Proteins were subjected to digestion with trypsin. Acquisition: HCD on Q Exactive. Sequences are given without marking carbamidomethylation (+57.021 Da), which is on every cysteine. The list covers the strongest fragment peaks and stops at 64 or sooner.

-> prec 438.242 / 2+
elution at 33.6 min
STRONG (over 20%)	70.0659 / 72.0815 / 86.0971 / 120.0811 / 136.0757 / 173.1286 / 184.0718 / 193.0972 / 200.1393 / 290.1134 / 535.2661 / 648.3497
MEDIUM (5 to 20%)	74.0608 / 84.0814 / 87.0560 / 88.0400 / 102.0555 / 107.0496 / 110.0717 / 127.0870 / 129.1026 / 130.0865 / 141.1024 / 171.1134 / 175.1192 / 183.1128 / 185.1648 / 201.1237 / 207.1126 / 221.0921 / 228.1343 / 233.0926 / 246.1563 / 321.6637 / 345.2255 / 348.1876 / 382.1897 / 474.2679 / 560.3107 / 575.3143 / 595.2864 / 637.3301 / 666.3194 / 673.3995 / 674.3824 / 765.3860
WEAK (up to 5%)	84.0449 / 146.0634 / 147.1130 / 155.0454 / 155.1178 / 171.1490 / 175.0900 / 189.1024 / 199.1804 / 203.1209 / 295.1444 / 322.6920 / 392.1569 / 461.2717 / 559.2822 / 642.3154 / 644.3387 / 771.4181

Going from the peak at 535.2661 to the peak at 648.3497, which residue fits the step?
They sit 113.0836 apart, and that matches leucine or isoleucine (L/I) (residue mass 113.0841).

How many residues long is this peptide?
7 residues in total.

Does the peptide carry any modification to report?
No, there is none to report.

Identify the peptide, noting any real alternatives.
1. NLITVCR: probable

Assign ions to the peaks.
imm. L/I (86.10) | imm. V (72.08) | a_2 (200.14) | y_5 (648.35) | y_4 (535.27) | y_1 (175.12) | b_2 (228.13) | a_1 (87.06) | imm. T (74.06)